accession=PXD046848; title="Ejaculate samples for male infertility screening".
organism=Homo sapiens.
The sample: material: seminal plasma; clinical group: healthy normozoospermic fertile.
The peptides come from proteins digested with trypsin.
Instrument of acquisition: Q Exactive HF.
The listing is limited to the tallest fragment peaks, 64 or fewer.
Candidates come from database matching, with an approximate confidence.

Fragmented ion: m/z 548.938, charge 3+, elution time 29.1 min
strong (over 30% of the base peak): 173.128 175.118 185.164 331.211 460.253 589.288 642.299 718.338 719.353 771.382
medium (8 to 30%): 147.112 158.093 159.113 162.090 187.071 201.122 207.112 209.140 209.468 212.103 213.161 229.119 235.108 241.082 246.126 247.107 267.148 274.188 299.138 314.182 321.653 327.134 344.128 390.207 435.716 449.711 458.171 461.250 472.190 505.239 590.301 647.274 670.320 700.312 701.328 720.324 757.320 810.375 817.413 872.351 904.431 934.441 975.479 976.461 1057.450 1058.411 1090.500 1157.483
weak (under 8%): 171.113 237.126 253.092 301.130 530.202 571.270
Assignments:
ion	m/z
y1 +R	175.118
y2 +V	274.188
y3 +G	331.211
y4 +E	460.253
y5 +E	589.288
y6 +E	718.338
y7 +V	817.413
y8 +S	904.431
y9 +A	975.479
y10 +D	1090.500
b2 +LV	213.161
b7	670.320
y1-NH3	158.093
y3-NH3	314.182
b9-H2O	810.375
a2	185.164
internal DA	187.071
internal VE-CO	201.122
internal GGP	212.103
internal VE	229.119
internal PMD	344.128
Likeliest peptide: LVGGPMDASVEEEGVR
Match confidence: 90%
Also possible: none close
Chemical formula: C68H113N19O26S | Explained intensity: 49% | Backbone bonds with an ion: 11 of 15 | Neutral mass: 1643.792 Da